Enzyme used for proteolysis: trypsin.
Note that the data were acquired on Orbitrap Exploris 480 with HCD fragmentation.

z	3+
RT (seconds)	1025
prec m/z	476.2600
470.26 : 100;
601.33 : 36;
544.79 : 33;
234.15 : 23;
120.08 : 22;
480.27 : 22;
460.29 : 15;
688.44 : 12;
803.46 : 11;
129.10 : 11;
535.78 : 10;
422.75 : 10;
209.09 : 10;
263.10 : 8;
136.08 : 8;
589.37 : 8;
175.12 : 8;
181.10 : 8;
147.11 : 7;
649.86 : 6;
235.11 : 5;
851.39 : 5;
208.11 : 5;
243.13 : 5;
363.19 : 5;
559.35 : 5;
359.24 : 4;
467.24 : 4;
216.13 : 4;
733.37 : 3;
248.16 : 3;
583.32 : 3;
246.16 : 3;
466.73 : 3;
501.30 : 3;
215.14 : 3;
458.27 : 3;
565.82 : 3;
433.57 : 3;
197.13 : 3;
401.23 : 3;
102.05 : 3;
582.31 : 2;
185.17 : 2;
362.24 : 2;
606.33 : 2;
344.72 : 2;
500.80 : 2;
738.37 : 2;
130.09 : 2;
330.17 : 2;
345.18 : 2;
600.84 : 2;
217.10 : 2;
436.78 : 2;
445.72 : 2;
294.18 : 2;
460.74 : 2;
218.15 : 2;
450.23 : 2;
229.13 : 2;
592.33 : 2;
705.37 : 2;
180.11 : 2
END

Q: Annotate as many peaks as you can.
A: {"imm E": 102.05, "y1": 175.12, "int(TI-H2O)": 197.13, "b2-H2O": 208.11, "b2-NH3": 209.09, "int(TI)": 215.14, "y2-NH3": 229.13, "int(IE)": 243.13, "y2": 246.16, "int(EVT)": 330.17, "y3": 359.24, "y7(2+)": 422.75, "y11(3+)": 433.57, "b4-H2O": 450.23, "y4": 460.29, "p-H2O(3+)": 470.26, "y8(2+)": 480.27, "y9-H2O(2+)": 535.78, "y9(2+)": 544.79, "y5": 559.35, "b10-H2O(2+)": 582.31, "y10-H2O(2+)": 592.33, "y10(2+)": 601.33, "y11(2+)": 649.86, "b7-NH3": 851.39}

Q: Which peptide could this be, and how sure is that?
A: QPIEDREVTIAR
ID confidence: 0.99